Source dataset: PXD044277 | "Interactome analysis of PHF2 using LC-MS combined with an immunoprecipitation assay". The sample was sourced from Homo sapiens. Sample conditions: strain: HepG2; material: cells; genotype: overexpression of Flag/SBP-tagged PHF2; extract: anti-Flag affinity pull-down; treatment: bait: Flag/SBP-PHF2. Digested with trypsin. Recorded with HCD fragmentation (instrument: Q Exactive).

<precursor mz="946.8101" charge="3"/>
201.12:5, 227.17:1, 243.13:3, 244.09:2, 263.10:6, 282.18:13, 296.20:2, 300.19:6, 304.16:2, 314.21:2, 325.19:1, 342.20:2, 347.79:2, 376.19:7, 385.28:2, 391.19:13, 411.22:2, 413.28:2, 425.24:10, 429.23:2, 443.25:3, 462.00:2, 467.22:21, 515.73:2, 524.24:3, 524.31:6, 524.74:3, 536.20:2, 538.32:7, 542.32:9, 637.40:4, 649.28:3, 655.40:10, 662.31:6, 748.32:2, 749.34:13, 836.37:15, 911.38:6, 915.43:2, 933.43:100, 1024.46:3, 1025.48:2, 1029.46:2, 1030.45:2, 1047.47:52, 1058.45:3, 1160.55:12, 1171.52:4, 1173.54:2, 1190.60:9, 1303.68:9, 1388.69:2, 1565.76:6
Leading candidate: VSLLEIYNEELFDLLNPSSD[Carbamidomethyl]VSER 0.75
Explained peaks: 933.43 [y(8)] | 1047.47 [y(9)] | 467.22 [y(8)++] | 836.37 [y(7)] | 749.34 [y(6)] | 282.18 [b(3)-H2O] | 391.19 [y(3)] | 1160.55 [y(10)] | 655.40 [b(6)] | 1303.68 [b(11)] | 1190.60 [b(10)] | 542.32 [b(5)] | 376.19 [int LFD] | 662.31 [y(5)] | 300.19 [b(3)] | 1565.76 [b(13)] | 524.31 [b(5)-H2O] | 263.10 [int FD] | 201.12 [int SL] | 637.40 [b(6)-H2O] | 243.13 [int LE] | 443.25 [int SLLE] | 524.74 [y(9)++ isotope] | 524.24 [y(9)++] | 314.21 [int SLL] | 413.28 [b(4)] | 1029.46 [y(9)-H2O] | 1030.45 [y(9)-NH3] | 915.43 [y(8)-H2O] | 515.73 [y(9)-NH3++] | 296.20 [int SLL-H2O] | 536.20 [int YNEE] | 304.16 [y(2)] | 385.28 [a(4)] | 244.09 [int NE] | 342.20 [int DLL] | 227.17 [int LL] | 325.19 [int LNP]